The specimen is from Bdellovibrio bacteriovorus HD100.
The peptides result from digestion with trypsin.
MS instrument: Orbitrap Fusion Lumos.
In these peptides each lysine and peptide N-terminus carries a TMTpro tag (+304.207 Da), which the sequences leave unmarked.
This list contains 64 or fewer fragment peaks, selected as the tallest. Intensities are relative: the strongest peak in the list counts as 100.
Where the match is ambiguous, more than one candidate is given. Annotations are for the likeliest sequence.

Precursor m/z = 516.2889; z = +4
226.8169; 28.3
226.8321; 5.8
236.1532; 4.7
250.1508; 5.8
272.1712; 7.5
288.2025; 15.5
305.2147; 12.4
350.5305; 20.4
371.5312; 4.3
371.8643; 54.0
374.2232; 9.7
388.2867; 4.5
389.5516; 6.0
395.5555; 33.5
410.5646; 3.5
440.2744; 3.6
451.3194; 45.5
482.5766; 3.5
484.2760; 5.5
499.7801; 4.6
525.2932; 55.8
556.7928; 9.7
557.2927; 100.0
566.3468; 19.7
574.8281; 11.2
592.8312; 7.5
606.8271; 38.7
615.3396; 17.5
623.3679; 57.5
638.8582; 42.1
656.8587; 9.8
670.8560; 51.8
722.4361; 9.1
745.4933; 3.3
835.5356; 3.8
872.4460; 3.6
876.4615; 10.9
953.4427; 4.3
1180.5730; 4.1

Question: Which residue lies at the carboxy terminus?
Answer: It is lysine (K).

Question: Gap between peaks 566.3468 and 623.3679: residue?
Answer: For a gap of 57.0211, the match is glycine (G), with residue mass 57.0215.

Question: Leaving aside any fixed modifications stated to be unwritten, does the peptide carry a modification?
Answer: The answer is yes: oxidation on M6.

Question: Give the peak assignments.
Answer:
y1 451.3194
y2 566.3468
y3 623.3679
y4 722.4361
b2++ 250.1508
b6++ 499.7801
b7++ 557.2927
b7+++ 371.8643
b8++ 606.8271
b9++ 670.8560
cleaved tag 305.2147

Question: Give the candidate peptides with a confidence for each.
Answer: GHVRPM[Oxidation]DVQVGDK
Conf.: 99%

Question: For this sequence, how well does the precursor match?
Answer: theoretical_mz=516.2894; error=-1.0 ppm.

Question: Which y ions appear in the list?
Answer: y1, y2, y3 and y4.

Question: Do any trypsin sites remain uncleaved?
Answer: No missed sites.